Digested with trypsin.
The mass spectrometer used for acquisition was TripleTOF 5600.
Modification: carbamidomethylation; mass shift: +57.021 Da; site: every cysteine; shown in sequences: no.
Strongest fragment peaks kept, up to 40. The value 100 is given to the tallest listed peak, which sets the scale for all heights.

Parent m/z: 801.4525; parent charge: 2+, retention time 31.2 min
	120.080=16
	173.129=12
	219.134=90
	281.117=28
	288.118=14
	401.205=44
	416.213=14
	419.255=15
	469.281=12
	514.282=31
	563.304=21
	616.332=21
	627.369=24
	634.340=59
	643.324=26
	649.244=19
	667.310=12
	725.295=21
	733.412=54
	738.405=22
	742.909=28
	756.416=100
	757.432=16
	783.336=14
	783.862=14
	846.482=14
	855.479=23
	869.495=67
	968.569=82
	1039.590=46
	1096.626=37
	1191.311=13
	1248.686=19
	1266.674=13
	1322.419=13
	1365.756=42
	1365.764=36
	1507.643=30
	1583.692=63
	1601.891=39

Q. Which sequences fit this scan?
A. ITGEILEIVAGSTVTV - secure, 99%

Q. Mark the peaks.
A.
y2: 219.134
y4: 419.255
y6: 563.304
y7: 634.340
y8: 733.412
y9: 846.482
b4: 401.205
b5: 514.282
b6: 627.369
b7: 756.416
b8: 869.495
b9: 968.569
b10: 1039.590
b11: 1096.626
y7-H2O: 616.332
b7-H2O: 738.405
b13-H2O: 1266.674
b14-H2O: 1365.764
precursor: 1601.891
int TGE: 288.118

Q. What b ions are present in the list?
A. b4, b5, b6, b7, b8, b9, b10 and b11.

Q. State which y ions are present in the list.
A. y2, y4, y6, y7, y8 and y9.

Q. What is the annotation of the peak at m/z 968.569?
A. For m/z 968.569, the assignment is b9: the first 9 residues (ITGEILEIV), charge 1+.